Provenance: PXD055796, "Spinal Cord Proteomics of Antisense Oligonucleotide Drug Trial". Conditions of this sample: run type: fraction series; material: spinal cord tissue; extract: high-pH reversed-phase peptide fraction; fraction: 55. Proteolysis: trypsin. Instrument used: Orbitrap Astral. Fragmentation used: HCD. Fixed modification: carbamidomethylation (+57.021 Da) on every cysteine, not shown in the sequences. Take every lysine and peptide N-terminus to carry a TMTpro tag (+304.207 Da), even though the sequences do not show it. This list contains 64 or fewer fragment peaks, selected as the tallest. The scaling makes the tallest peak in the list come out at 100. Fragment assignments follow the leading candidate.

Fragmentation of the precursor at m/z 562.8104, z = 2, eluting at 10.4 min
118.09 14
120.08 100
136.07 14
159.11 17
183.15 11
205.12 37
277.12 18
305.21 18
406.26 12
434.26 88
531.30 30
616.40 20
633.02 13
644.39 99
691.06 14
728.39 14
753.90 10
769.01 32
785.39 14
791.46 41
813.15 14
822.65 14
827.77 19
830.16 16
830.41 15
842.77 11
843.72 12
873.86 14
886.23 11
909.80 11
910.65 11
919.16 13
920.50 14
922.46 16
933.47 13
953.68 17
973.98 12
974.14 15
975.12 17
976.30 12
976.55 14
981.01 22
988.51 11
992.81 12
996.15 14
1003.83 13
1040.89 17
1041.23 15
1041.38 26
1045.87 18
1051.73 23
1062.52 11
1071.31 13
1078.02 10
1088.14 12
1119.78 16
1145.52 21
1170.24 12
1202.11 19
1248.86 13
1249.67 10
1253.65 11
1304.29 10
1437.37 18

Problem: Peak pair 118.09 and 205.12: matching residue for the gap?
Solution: Taking the difference yields 87.03, in agreement with serine (S), residue mass 87.03.

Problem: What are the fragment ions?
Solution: y1 +V at 118.09; y2 +S at 205.12; b1 +E at 434.26; b2 +P at 531.30; b3 +L at 644.39; b4 +F at 791.46; b5 +E at 920.50; a1 at 406.26; a3 at 616.40; immonium F at 120.08; tag ion at 305.21

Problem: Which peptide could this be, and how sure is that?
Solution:
1) EPLFESV [near certain]

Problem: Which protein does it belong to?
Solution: Protein-arginine deiminase type-2 (PADI2, Q9Y2J8), residues 396 to 402.

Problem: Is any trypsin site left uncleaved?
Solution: No site was missed.

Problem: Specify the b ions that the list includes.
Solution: b1, b2, b3, b4 and b5.

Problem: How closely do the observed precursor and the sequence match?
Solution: Taking 562.8116 as the calculated m/z, the error equals -2.1 ppm.